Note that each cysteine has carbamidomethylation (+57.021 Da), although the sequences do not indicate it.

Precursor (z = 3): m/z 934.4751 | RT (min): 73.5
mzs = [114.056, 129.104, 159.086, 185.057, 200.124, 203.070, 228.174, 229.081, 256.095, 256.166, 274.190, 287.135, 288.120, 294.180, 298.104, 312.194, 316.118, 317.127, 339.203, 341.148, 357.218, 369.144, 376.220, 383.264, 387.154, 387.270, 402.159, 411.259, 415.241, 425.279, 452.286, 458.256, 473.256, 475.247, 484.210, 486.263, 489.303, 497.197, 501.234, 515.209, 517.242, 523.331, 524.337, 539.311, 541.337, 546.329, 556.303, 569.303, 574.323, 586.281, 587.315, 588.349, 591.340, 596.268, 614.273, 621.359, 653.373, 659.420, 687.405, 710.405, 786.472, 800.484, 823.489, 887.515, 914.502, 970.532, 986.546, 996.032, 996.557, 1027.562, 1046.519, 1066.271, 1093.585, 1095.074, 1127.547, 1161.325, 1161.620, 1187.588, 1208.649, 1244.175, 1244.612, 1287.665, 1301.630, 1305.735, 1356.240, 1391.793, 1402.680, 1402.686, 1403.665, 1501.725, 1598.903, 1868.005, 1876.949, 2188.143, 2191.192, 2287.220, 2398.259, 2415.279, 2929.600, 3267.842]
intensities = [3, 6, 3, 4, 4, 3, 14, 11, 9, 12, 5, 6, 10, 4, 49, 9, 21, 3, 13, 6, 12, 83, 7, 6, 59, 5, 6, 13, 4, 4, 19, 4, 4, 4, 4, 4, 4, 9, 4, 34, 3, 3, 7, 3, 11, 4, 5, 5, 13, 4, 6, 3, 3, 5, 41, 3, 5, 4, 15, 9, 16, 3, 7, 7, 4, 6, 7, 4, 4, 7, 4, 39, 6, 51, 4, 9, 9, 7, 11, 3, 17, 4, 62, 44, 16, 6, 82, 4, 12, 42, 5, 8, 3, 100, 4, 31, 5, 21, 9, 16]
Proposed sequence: (ac)-ADSAQVPTLVYLVTGGCGFLGEHIVR 99%
Modifications: acetylation on the N-terminus | Molecular formula: C125H197N33O38S | Matched intensity: 57% | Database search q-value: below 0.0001 | Measured neutral mass: 2800.403 Da | Residues the ladder does not order: P7-L9, V10-Y11, G16-C17, V25-R26
Assignments: 114.056 = b1, 229.081 = b2, 274.190 = y2, 287.135 = int(SAQ), 288.120 = a3, 294.180 = int(PTL-H2O), 298.104 = b3-H2O, 312.194 = int(PTL), 316.118 = b3, 317.127 = b3 isotope, 369.144 = b4-H2O, 376.220 = int(LVY), 387.154 = b4, 387.270 = y3, 402.159 = int(DSAQ), 411.259 = int(VPTL), 489.303 = int(LVYL), 497.197 = b5-H2O, 515.209 = b5, 524.337 = y4, 574.323 = int(PTLVY), 586.281 = a6, 596.268 = b6-H2O, 614.273 = b6, 653.373 = y5, 687.405 = int(PTLVYL), 710.405 = y6, 823.489 = y7, 970.532 = y8, 986.546 = y18-H2O^2, 1027.562 = y9, 1187.588 = b11, 1244.612 = y11, 1301.630 = y12, 1402.686 = y13, 1501.725 = y14, 1876.949 = y17, 2188.143 = y20, 2287.220 = y21, 2398.259 = y22-NH3, 2415.279 = y22

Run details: The enzyme used for digestion was trypsin.